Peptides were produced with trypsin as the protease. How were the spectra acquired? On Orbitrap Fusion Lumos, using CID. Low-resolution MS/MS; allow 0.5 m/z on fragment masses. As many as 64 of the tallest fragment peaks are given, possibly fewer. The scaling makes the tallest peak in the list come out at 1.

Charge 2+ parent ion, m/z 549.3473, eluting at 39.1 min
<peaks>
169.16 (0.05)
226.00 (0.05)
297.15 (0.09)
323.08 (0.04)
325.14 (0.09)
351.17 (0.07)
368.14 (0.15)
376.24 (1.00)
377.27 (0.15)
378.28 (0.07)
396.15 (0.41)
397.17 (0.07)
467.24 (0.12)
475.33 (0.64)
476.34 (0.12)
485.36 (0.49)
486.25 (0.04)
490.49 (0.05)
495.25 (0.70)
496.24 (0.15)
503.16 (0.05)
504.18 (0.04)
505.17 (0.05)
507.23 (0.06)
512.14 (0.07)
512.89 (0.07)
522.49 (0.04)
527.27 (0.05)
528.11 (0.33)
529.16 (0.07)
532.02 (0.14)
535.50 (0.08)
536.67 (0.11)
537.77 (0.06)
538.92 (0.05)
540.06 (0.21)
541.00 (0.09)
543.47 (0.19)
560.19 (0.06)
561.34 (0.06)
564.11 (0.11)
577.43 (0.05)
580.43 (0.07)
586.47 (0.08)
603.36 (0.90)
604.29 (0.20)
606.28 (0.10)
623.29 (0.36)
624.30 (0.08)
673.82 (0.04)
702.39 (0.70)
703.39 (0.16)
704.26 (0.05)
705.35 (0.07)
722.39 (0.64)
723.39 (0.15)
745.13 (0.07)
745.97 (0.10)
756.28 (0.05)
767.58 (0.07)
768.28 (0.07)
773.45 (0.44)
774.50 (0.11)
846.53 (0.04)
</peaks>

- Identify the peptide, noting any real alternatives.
  1. AGPVAVQVK[TMT6plex] [secure]

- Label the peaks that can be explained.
  376.24 -> y1; 475.33 -> y2; 603.36 -> y3; 702.39 -> y4; 773.45 -> y5; 485.36 -> y7 2+; 226.00 -> b3; 325.14 -> b4; 396.15 -> b5; 495.25 -> b6; 623.29 -> b7; 722.39 -> b8; 606.28 -> b7-NH3; 705.35 -> b8-NH3; 297.15 -> a4; 467.24 -> a6; 377.27 -> y1 isotope; 397.17 -> b5 isotope; 476.34 -> y2 isotope; 496.24 -> b6 isotope; 604.29 -> y3 isotope; 624.30 -> b7 isotope; 703.39 -> y4 isotope; 723.39 -> b8 isotope; 774.50 -> y5 isotope

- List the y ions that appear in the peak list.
  y1, y2, y3, y4, y5 and y7.

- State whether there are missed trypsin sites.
  There are none.

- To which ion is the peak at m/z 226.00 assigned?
  That peak, m/z 226.00, is b3: the first 3 residues (AGP), charge 1+.

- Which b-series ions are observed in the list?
  b3, b4, b5, b6, b7 and b8.